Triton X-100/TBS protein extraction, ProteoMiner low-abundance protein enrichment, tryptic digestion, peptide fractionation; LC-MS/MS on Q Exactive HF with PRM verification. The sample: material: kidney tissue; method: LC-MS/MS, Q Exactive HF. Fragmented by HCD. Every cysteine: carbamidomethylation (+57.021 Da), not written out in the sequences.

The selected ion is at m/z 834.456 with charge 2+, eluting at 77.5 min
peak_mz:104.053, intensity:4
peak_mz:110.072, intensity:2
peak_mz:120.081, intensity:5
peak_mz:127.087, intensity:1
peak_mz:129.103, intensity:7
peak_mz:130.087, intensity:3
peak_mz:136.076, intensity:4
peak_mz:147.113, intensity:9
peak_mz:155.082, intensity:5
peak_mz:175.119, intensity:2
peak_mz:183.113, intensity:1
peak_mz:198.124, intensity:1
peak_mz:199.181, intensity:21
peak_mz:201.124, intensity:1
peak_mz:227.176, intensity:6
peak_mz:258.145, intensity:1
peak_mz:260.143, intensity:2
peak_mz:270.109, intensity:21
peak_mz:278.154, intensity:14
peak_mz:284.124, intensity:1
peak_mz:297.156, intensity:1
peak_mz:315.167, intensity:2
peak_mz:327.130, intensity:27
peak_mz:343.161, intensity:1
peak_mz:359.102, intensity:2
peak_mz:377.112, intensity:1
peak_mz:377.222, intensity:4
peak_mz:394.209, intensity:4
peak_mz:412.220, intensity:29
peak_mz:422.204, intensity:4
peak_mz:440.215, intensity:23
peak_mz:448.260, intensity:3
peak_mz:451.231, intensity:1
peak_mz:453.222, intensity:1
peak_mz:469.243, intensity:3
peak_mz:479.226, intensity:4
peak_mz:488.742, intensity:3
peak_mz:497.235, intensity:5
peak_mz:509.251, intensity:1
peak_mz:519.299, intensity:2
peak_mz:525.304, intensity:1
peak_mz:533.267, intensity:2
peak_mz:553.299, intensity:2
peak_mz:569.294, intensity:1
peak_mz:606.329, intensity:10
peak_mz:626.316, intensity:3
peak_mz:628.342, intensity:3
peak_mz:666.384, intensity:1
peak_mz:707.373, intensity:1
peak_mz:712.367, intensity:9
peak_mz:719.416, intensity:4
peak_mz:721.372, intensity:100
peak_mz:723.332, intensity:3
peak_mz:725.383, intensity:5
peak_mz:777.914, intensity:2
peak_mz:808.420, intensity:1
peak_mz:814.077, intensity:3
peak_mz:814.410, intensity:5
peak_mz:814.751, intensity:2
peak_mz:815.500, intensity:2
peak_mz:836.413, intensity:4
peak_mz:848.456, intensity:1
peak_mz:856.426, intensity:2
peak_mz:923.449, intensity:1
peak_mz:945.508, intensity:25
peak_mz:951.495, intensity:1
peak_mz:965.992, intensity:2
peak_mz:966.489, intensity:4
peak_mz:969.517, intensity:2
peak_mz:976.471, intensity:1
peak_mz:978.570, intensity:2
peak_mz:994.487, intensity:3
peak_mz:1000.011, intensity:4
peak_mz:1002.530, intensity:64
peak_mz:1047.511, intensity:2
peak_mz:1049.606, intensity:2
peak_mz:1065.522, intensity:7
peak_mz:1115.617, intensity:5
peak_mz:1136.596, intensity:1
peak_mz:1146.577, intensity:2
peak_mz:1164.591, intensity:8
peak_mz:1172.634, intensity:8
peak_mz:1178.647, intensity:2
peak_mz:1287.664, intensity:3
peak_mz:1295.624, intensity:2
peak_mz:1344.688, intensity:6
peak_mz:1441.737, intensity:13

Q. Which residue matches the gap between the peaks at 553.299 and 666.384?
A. That is a gap of 113.085, so it matches leucine or isoleucine (L/I) (residue mass 113.084).

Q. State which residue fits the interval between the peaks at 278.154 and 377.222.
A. The peaks are 99.068 apart, matching valine (V) with residue mass 99.068.

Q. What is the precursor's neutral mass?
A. Multiplying (m/z − 1.00728) by 2 gives a neutral mass of 1666.897 Da.

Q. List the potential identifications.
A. LIPGDGIGPEISAAVMK [99%]

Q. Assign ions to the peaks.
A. 104.05 = immonium M, 127.09 = internal PG-CO, 129.10 = y1-H2O, 130.09 = y1-NH3, 147.11 = y1, 155.08 = internal PG, 183.11 = internal IS-H2O, 199.18 = a2, 201.12 = internal IS, 227.18 = b2, 260.14 = y2-H2O, 270.11 = internal PGD, 278.15 = y2, 284.12 = internal GPE, 327.13 = internal PGDG, 343.16 = internal GDGI, 377.22 = y3, 440.22 = internal PGDGI, 448.26 = y4, 497.24 = internal PGDGIG, 519.30 = y5, 525.30 = a6, 553.30 = b6, 569.29 = internal PEISAA, 606.33 = y6, 666.38 = b7, 712.37 = y15-H2O²⁺, 719.42 = y7, 721.37 = y15²⁺, 777.91 = y16²⁺, 848.46 = y8, 945.51 = y9, 1002.53 = y10, 1115.62 = y11, 1172.63 = y12, 1287.66 = y13, 1344.69 = y14, 1441.74 = y15